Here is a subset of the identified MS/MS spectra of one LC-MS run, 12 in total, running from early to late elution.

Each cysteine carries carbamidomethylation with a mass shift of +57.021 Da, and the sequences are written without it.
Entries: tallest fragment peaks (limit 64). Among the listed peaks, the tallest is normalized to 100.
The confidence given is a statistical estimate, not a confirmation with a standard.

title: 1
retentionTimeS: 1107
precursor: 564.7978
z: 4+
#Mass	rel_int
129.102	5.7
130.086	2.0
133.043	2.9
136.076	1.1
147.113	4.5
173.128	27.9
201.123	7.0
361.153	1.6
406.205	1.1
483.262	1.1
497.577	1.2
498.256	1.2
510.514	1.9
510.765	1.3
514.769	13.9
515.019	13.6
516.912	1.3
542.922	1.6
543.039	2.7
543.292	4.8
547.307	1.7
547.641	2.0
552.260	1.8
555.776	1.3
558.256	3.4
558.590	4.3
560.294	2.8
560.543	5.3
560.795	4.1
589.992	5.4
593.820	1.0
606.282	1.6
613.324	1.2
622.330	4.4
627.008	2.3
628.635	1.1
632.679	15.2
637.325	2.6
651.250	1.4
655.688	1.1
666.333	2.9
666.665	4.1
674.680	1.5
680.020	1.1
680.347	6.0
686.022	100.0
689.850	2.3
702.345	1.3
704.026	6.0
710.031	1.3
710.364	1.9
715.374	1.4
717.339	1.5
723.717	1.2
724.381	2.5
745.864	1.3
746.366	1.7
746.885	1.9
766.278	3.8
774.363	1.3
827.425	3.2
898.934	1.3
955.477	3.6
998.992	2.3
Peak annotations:
y1 +K: 147.11
y13^3: 547.31
y14^3 +Q: 589.99
y15^3 +Q: 632.68
y16^3 +C: 686.02
y16^4: 514.77
y17^3 +I: 723.72
y17^4: 543.04
b2 +SI: 201.12
b3 +C: 361.15
b15^3: 628.64
b16^2 +L: 998.99
b16^3: 666.33
b17^3 +L: 704.03
y1-H2O: 129.10
y1-NH3: 130.09
a2: 173.13
parent-H2O^4: 560.29
parent-NH3^4: 560.54
immonium C(cam): 133.04
y16^4 iso1: 515.02
y17^4 iso1: 543.29
y13^3 iso1: 547.64
parent-NH3^4 iso1: 560.80
b16^3 iso1: 666.67
Putative IDs: {"SICQQQKPQRRPCSELLK": "highly likely, 90%"}
Modifications: only the fixed ones; Chemical formula: C93H162N32O29S2; Matched intensity: 76%

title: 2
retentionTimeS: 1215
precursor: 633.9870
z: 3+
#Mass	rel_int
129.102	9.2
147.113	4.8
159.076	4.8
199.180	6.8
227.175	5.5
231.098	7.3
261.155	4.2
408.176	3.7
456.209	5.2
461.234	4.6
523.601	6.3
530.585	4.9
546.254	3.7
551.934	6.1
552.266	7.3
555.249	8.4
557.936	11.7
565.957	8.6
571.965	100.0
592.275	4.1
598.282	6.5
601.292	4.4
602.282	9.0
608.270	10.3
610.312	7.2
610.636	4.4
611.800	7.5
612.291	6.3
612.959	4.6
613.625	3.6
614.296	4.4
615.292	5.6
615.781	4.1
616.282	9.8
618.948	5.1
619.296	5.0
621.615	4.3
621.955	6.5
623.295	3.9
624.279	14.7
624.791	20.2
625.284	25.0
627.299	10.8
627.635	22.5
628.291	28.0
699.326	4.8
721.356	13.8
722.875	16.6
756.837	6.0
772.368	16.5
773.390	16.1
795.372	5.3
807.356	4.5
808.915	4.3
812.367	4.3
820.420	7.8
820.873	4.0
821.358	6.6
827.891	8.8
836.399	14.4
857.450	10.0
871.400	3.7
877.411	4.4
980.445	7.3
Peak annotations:
y1 +K: 147.11
y13^2: 722.88
y14^2 +T: 773.39
y15^2 +A: 808.92
y16^2 +P: 857.45
y16^3: 571.97
y17^3 +D: 610.31
b5: 456.21
b17^2: 877.41
y1-H2O: 129.10
b7-H2O: 592.28
a2: 159.08
Putative IDs: {"ADPATPGRVHFHPDSPAK": "highly likely, 90%"}
Modifications: none; Chemical formula: C84H126N26O25; Matched intensity: 31%

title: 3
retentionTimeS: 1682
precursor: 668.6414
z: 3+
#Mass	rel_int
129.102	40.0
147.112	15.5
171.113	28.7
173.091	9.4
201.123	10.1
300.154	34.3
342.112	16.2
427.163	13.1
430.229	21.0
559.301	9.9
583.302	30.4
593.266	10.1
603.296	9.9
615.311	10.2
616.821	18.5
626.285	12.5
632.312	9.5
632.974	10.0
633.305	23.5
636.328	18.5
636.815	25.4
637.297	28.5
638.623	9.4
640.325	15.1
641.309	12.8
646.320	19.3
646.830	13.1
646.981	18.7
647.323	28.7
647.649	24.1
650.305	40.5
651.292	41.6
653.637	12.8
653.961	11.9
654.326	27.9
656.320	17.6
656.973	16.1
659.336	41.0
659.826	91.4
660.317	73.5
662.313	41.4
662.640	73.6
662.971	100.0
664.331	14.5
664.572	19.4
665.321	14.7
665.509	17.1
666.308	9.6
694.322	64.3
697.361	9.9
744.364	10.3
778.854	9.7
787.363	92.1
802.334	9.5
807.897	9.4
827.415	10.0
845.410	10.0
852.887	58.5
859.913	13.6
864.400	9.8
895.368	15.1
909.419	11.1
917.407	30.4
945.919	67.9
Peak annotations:
y1 +K: 147.11
y4 +PGE: 430.23
y12^2: 637.30
y13^2 +N: 694.32
y14^2 +W: 787.36
y15^2 +M: 852.89
y16^2 +E: 917.41
y17^2 +G: 945.92
b2 +LG: 171.11
b3 +E: 300.15
y1-H2O: 129.10
parent-H2O^3: 662.64
parent-NH3^3: 662.97
Putative IDs: {"LGEMWNNTAADDKQPGEK": "highly likely, 90%"}
Modifications: none; Chemical formula: C84H130N24O31S; Matched intensity: 40%

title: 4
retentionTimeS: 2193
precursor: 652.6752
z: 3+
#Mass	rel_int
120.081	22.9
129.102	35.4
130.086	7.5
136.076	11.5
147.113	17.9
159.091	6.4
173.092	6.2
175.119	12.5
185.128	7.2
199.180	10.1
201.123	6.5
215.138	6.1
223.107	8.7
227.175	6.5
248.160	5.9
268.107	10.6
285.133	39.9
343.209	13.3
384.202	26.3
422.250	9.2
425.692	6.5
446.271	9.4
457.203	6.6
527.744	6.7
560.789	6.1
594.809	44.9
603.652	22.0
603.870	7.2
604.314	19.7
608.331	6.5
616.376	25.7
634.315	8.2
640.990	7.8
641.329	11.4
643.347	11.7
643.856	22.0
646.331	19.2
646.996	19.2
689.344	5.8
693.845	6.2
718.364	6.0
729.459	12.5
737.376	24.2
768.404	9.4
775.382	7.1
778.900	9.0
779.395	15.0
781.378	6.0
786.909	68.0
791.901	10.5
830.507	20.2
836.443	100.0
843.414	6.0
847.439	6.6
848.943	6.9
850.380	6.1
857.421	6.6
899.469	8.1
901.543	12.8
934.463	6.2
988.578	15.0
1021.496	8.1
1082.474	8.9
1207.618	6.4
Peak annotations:
y1 +R: 175.12
y3 +AP: 343.21
y11^2: 594.81
y14^2 +AVD: 737.38
y15^2 +V: 786.91
y16^2 +V: 836.44
y17^3 +H: 603.65
b2 +FH: 285.13
b3 +V: 384.20
b7: 768.40
parent-NH3^3: 647.00
immonium F: 120.08
immonium Y: 136.08
Putative IDs: {"FHVVAVDLRGYGPSDAPR": "highly likely, 90%"}
Modifications: none; Chemical formula: C88H134N26O25; Matched intensity: 45%

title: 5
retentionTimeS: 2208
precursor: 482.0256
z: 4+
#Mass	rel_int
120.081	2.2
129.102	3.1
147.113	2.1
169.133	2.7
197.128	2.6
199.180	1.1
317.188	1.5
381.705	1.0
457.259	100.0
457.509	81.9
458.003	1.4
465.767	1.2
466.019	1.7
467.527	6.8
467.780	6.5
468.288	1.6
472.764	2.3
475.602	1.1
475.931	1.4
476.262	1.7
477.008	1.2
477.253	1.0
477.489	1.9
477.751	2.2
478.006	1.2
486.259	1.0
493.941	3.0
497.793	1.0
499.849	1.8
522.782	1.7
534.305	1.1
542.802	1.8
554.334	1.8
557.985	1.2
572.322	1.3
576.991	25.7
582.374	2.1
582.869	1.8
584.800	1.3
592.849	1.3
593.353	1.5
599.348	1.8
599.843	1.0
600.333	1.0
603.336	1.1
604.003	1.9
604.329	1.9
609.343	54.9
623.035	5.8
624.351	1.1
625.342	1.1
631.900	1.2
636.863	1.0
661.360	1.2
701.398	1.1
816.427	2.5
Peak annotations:
y5: 625.34
y6^2 +H: 381.71
y14^3: 534.31
y15^3 +A: 557.99
y16^3 +G: 576.99
y17^3 +P: 609.34
y17^4: 457.26
b2 +VP: 197.13
a2: 169.13
y17^4 iso1: 457.51
Putative IDs: {"VPGALRGLANLTHAHLER": "highly likely, 90%"}
Modifications: none; Chemical formula: C84H141N29O23; Matched intensity: 76%

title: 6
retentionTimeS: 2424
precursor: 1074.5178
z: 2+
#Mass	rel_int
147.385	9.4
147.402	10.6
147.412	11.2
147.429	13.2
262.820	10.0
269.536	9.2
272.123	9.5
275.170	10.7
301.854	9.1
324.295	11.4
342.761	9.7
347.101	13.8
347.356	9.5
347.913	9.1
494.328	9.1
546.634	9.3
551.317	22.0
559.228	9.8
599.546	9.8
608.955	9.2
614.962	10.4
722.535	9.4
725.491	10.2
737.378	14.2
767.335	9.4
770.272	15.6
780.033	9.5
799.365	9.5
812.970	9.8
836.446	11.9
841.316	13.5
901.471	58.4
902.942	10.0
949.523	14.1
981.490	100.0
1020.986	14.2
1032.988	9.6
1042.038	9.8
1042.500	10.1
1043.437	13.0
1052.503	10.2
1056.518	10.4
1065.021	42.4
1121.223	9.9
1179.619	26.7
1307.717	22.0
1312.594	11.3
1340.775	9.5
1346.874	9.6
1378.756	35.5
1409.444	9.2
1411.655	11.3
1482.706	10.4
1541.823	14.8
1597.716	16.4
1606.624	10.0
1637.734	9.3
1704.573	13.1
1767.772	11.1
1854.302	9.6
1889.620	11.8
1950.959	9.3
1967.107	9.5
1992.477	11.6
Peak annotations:
y2 +QK: 275.17
y4 +YL: 551.32
y6 +AD: 737.38
y7 +V: 836.45
y8 +L: 949.52
y10 +TE: 1179.62
y11 +K: 1307.72
y12 +A: 1378.76
y13 +Y: 1541.82
y15^2 +PY: 901.47
y16^2 +C: 981.49
b3 +ADC: 347.10
b6 +PYY: 770.27
b7 +A: 841.32
b11: 1312.59
b12 +V: 1411.66
b13 +A: 1482.71
b14 +D: 1597.72
b14^2: 799.37
Putative IDs: {"ADCPYYAKTELVADYLQK": "almost certain, 99%"}
Modifications: only the fixed ones; Chemical formula: C97H146N22O31S; Matched intensity: 47%

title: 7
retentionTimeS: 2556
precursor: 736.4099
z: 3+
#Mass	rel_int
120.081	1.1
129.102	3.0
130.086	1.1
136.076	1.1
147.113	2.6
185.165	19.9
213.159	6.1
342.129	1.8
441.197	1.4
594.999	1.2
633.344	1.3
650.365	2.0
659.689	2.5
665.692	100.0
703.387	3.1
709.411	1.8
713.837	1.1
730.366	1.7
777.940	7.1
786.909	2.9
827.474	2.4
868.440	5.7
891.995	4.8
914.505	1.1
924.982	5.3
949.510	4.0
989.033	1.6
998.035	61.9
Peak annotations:
y1 +K: 147.11
y11^2: 709.41
y12^2 +H: 777.94
y13^2 +V: 827.47
y14^2 +E: 892.00
y15^2 +D: 949.51
y15^3: 633.34
y16^2 +P: 998.04
y16^3: 665.69
y17^3 +I: 703.39
b2 +VI: 213.16
y1-H2O: 129.10
y1-NH3: 130.09
y16-H2O^2: 989.03
a2: 185.17
int(PDE): 342.13
int(PDEV): 441.20
immonium Y: 136.08
Putative IDs: {"VIPDEVHQNQILRELYLK": "highly likely, 90%"}
Modifications: none; Chemical formula: C100H163N27O29; Matched intensity: 90%

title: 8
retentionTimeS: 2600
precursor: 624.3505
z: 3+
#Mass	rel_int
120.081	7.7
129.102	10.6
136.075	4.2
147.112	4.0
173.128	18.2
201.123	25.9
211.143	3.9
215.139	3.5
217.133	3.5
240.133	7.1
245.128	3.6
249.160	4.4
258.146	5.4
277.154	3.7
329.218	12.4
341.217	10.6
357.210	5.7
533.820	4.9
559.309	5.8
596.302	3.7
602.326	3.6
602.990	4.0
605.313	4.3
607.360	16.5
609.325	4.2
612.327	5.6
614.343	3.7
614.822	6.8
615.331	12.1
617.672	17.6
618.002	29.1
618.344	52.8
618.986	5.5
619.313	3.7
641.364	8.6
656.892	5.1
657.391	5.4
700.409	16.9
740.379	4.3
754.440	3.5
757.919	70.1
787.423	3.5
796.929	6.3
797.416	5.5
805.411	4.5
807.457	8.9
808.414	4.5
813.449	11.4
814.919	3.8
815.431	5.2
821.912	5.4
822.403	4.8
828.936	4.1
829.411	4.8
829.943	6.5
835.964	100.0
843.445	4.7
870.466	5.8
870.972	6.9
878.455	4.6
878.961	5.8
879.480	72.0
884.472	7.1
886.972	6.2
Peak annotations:
y1 +K: 147.11
y3 +PP: 341.22
y6 +TAQ: 641.36
y7 +I: 754.44
y10^2 +GRV: 533.82
y11^2 +F: 607.36
y12^2 +V: 656.89
y13^2 +S: 700.41
y14^2 +D: 757.92
y15^2 +V: 807.46
y16^2 +G: 835.96
y17^2 +S: 879.48
b2 +LS: 201.12
b3 +G: 258.15
b4 +V: 357.21
b8: 805.41
b11^2 +GRV: 559.31
y1-H2O: 129.10
y17-H2O^2: 870.47
y17-NH3^2: 870.97
b3-H2O: 240.13
a2: 173.13
a4: 329.22
parent-H2O^3: 618.34
int(IT): 215.14
immonium F: 120.08
y12^2 iso1: 657.39
Putative IDs: {"LSGVDSVFGRVITAQPPK": "almost certain, 99%"}
Modifications: none; Chemical formula: C84H139N23O25; Matched intensity: 69%

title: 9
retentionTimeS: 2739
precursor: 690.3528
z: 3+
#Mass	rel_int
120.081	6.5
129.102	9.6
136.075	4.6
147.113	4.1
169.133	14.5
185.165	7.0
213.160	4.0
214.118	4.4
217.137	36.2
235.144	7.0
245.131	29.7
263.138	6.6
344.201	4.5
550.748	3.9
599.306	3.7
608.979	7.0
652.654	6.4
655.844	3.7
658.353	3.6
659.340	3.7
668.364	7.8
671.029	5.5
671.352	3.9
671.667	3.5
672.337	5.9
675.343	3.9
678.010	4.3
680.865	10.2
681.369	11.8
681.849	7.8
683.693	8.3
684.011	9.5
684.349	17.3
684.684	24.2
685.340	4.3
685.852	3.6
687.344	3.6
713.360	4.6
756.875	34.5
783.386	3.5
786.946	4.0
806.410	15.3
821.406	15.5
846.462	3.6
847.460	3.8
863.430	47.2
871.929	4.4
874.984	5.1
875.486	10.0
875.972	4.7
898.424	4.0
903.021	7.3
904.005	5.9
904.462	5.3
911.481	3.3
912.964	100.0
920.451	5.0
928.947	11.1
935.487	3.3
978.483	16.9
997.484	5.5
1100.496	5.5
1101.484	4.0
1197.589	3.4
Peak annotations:
y1 +K: 147.11
y6: 783.39
y7 +D: 898.42
y8 +V: 997.48
y10 +SL: 1197.59
y10^2: 599.31
y11^2 +I: 655.84
y12^2 +D: 713.36
y13^2 +S: 756.88
y14^2 +V: 806.41
y15^2 +N: 863.43
y16^2 +V: 912.96
y16^3: 608.98
y17^2 +M: 978.48
y17^3: 652.65
b2 +LM: 245.13
b3 +V: 344.20
b16^2: 904.46
y1-H2O: 129.10
a2: 217.14
parent-H2O^3: 684.35
parent-NH3^3: 684.68
int(LV-CO): 185.17
int(LV): 213.16
int(VN): 214.12
immonium Y: 136.08
Putative IDs: {"LMVNVSDISLVDYTKEDK": "almost certain, 99%"}
Modifications: none; Chemical formula: C90H149N21O32S; Matched intensity: 63%

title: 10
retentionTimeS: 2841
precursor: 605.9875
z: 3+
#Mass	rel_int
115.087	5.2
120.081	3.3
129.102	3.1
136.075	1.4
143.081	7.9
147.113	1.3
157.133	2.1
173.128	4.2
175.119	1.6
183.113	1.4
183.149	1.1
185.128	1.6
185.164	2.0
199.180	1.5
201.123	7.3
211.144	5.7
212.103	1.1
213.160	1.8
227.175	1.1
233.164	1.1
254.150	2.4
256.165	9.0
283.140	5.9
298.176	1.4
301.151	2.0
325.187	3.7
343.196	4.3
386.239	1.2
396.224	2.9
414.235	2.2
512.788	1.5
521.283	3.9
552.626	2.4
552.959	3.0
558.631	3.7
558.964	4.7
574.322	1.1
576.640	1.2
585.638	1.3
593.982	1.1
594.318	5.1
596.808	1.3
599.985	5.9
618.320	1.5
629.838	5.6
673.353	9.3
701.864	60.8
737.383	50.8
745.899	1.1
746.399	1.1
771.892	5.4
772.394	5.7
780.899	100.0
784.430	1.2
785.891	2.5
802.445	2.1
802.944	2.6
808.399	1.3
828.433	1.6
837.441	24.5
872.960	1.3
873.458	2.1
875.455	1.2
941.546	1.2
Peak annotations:
y1 +R: 175.12
y5: 521.28
y9^2: 512.79
y10^2 +Y: 594.32
y11^2 +A: 629.84
y12^2 +S: 673.35
y13^2 +G: 701.86
y14^2 +A: 737.38
y15^2 +S: 780.90
y16^2 +L: 837.44
y16^3: 558.63
y17^2 +A: 872.96
b2 +AA: 143.08
b3 +L: 256.17
b4 +S: 343.20
b5 +A: 414.24
y15-H2O^2: 771.89
y16-H2O^2: 828.43
b4-H2O: 325.19
b5-H2O: 396.22
a2: 115.09
a5: 386.24
parent-H2O^3: 599.99
int(AL-CO): 157.13
int(LS-CO): 173.13
int(LS-H2O): 183.11
int(AL): 185.13
int(LS): 201.12
immonium F: 120.08
immonium Y: 136.08
y16^3 iso1: 558.96
y15-H2O^2 iso1: 772.39
y17^2 iso1: 873.46
Putative IDs: {"AALSAGSAYFRSLFAAGR": "almost certain, 99%"}
Modifications: none; Chemical formula: C82H126N24O23; Matched intensity: 86%

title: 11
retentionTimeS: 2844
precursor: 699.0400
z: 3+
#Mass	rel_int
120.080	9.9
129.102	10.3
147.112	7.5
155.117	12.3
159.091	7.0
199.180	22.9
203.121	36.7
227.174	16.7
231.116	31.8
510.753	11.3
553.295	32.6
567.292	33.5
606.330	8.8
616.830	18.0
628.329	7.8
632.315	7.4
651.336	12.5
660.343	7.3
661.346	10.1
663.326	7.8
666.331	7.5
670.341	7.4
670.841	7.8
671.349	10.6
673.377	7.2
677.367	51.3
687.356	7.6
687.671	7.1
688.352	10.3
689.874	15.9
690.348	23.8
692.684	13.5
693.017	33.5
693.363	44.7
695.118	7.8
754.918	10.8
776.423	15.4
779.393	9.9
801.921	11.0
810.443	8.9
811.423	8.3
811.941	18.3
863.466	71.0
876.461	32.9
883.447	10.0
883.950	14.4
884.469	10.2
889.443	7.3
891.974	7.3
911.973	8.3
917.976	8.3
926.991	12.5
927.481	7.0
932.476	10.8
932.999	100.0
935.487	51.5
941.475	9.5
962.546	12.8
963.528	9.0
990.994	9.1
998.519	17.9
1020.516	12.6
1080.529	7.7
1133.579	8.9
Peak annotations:
y1 +K: 147.11
y6: 677.37
y7 +V: 776.42
y8 +S: 863.47
y9 +V: 962.55
y12^2 +RNL: 673.38
y13^2 +Y: 754.92
y14^2 +N: 811.94
y15^2 +E: 876.46
y16^2 +L: 933.00
y17^2 +M: 998.52
b2 +VM: 231.12
b8^2: 510.75
b9 +L: 1133.58
b9^2: 567.29
b10^2 +V: 616.83
b11^2 +S: 660.34
y1-H2O: 129.10
b11-H2O^2: 651.34
a2: 203.12
parent-NH3^3: 693.36
Putative IDs: {"VMLENYRNLVSVGLCISK": "almost certain, 99%"}
Modifications: only the fixed ones; Chemical formula: C91H155N25O27S2; Matched intensity: 51%

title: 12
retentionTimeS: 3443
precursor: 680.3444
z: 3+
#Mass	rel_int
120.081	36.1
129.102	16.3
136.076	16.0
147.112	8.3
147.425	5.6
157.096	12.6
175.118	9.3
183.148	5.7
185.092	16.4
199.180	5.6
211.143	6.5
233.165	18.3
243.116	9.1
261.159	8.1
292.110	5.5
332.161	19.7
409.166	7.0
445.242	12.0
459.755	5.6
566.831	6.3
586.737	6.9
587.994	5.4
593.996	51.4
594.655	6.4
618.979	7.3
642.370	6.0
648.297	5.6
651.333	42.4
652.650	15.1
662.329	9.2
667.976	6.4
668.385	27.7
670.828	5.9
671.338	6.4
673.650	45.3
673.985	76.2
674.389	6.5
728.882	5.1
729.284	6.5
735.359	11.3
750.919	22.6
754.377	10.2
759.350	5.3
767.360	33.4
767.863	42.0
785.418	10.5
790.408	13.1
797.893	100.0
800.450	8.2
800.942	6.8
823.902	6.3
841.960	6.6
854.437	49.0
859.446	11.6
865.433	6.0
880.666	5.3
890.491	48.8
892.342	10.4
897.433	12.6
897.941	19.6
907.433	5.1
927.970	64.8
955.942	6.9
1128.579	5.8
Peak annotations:
y1 +K: 147.11
y7: 790.41
y8^2 +K: 459.76
y13^2: 754.38
y14^2 +S: 797.89
y15^2 +L: 854.44
y16^2 +F: 927.97
y16^3: 618.98
y17^3 +P: 651.33
b2 +SP: 185.09
b3 +F: 332.16
b4 +L: 445.24
y1-H2O: 129.10
a2: 157.10
immonium F: 120.08
Putative IDs: {"SPFLSMESIEKGLECLAK": "highly likely, 90%"}
Modifications: only the fixed ones; Chemical formula: C89H147N21O29S2; Matched intensity: 38%

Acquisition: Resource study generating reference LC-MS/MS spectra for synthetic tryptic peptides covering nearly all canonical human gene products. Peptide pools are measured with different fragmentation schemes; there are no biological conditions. The sample: run type: standard. The spectra were recorded with HCD fragmentation. Source: synthetic peptides.